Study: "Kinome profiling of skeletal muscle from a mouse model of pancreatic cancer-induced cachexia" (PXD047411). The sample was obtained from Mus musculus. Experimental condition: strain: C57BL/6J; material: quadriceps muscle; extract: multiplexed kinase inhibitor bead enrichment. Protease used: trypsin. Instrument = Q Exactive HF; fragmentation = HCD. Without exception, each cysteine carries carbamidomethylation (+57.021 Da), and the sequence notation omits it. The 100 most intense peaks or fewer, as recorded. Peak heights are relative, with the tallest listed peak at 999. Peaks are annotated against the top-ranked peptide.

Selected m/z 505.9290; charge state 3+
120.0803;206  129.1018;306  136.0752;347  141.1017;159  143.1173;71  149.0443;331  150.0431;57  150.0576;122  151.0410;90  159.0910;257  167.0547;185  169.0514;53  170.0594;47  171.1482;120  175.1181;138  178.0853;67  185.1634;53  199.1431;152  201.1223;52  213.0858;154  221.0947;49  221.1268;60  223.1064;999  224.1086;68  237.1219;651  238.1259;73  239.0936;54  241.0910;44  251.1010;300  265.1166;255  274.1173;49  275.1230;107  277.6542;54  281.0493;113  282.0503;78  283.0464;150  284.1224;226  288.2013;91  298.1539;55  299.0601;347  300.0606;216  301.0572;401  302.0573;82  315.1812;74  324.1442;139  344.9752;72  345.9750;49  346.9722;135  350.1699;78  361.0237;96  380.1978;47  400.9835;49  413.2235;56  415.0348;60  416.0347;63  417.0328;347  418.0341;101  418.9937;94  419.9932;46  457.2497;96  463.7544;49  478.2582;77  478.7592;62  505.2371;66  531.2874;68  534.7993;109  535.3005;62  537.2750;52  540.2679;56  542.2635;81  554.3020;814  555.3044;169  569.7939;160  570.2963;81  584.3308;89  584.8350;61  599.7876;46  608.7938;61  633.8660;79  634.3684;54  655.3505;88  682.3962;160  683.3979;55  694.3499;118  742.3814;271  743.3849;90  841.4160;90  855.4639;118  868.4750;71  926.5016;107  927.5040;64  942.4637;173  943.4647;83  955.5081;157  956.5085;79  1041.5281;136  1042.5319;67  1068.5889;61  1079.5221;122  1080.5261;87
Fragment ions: 136.0752 (imm(Y)), 175.1181 (y1+), 237.1219 (a2+), 238.1259 (a2+ isotope), 265.1166 (b2+), 284.1224 (internal-PDA), 380.1978 (y10+++), 413.2235 (y3+), 463.7544 (y8++), 542.2635 (y4+), 569.7939 (y10++), 570.2963 (y10++ isotope), 655.3505 (y5+), 742.3814 (y6+), 743.3849 (y6+ isotope), 855.4639 (y7+), 926.5016 (y8+), 927.5040 (y8+ isotope), 1041.5281 (y9+), 1042.5319 (y9+ isotope)
Peptide: TYLPDALSLEHTR
Certainty: 99%
PTMs: none
Molecular formula: C67H106N18O22
Precursor mass error: -5.1 ppm
Share of listed intensity explained: 23%
Protein match: Nebulin (Neb, A0A571BF58)
Organism: Mus musculus
Neutral mass: 1514.765 Da
Termini: one end was not made by the enzyme
Order not fixed by the main ion series: T1-Y2, H11-T12